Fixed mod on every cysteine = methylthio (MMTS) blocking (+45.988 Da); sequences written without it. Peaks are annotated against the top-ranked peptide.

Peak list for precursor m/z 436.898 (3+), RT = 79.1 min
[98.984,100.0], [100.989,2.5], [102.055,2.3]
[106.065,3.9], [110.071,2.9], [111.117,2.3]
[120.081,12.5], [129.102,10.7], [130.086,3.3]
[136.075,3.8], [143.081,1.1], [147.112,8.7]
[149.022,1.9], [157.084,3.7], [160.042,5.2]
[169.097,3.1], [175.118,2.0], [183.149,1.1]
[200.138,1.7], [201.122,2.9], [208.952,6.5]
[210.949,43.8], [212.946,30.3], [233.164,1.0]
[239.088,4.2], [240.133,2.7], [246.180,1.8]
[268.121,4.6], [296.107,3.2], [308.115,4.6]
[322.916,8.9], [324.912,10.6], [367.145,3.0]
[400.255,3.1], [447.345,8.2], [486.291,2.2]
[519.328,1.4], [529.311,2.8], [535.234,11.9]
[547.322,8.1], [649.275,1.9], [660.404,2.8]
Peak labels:
mz,ion
147.112,y1
296.107,y2
367.145,y3
535.234,y5
268.121,y5++
649.275,y6
200.138,b2
400.255,b4
547.322,b5
660.404,b6
129.102,y1-H2O
130.086,y1-NH3
529.311,b5-H2O
519.328,a5
120.081,imm F
Best candidate: KATVFLNPAACK
Probability: 0.99
Other contenders: none
Modifications: only the fixed ones | Chemical formula: C58H97N15O15S2 | Calculated mass: 1307.6730 Da | Explained intensity: 23% | Cleavages seen: 8 of 11 | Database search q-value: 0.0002 | Protein: Acylglycerol kinase, mitochondrial (AGK, Q53H12) | Position in protein: 62-73 | Precursor neutral mass: 1307.672 Da | Order taken from the database: K1-A2, T3-V4, P8-A9

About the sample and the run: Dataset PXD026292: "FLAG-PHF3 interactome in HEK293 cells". The sample was prepared from Homo sapiens. Sample details: strain: HEK293T; material: cells (anti-FLAG immunoprecipitate); time: 48 h after transfection; extract: glycine eluate, trypsin digest. The proteins underwent trypsin digestion. Recorded with HCD fragmentation (instrument: Q Exactive).